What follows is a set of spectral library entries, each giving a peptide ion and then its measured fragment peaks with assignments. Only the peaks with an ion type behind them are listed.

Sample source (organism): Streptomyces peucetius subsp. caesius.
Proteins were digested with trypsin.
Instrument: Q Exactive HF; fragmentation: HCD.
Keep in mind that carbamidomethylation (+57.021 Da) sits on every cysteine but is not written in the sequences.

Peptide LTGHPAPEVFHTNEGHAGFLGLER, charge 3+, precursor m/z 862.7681
```
mz 296.14 intens 149 int. TGH
mz 324.13 intens 129 int. EGH
mz 326.17 intens 252 int. PEV
mz 381.22 intens 999 a4
mz 395.19 intens 93 int. PAPE
mz 409.22 intens 816 b4
mz 438.18 intens 189 int. NEGH
mz 474.27 intens 153 y4
mz 577.31 intens 158 b6
mz 587.35 intens 101 y5
mz 641.33 intens 104 y12-H2O²⁺
mz 760.38 intens 90 y14-H2O²⁺
mz 769.38 intens 118 y14²⁺
mz 791.44 intens 381 y7
mz 842.92 intens 88 y15²⁺
mz 902.48 intens 94 b9
mz 996.99 intens 124 y18-NH3²⁺
mz 999.54 intens 147 y9
mz 1005.50 intens 492 y18²⁺
mz 1041.02 intens 92 y19²⁺
mz 1049.53 intens 125 b10
mz 1056.56 intens 341 y10
mz 1080.53 intens 199 y20-H2O²⁺
mz 1089.54 intens 829 y20²⁺
mz 1185.61 intens 105 y11
mz 1186.60 intens 129 b11
mz 1299.65 intens 218 y12
mz 1400.69 intens 345 y13
mz 1537.75 intens 206 y14
mz 1684.83 intens 171 y15
```
Posterior probability: 99%

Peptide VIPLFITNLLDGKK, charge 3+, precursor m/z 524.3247
```
mz 120.08 intens 460 immonium F
mz 129.10 intens 507 y1-H2O
mz 130.09 intens 114 y1-NH3
mz 147.11 intens 179 y1
mz 183.15 intens 810 int. IP-CO
mz 185.17 intens 999 a2
mz 186.12 intens 147 int. GK
mz 200.14 intens 52 int. NL-CO
mz 211.14 intens 706 int. IP
mz 213.16 intens 246 b2
mz 216.10 intens 60 int. TN
mz 228.13 intens 47 int. NL
mz 233.16 intens 264 int. LF-CO
mz 261.16 intens 90 int. LF
mz 332.23 intens 254 y3
mz 358.21 intens 436 int. PLF
mz 414.23 intens 58 int. LDGK
mz 429.24 intens 77 y4-H2O
mz 447.26 intens 583 y4
mz 471.29 intens 113 int. IPLF
mz 560.34 intens 351 y5
mz 572.34 intens 57 int. PLFIT
mz 574.83 intens 61 y10²⁺
mz 679.91 intens 76 y12²⁺
mz 686.39 intens 100 int. PLFITN
mz 787.46 intens 89 y7
mz 871.49 intens 74 y8-NH3
mz 888.52 intens 250 y8
mz 984.58 intens 63 y9-NH3
mz 1001.59 intens 149 y9
mz 1148.67 intens 297 y10
```
Posterior probability: 99%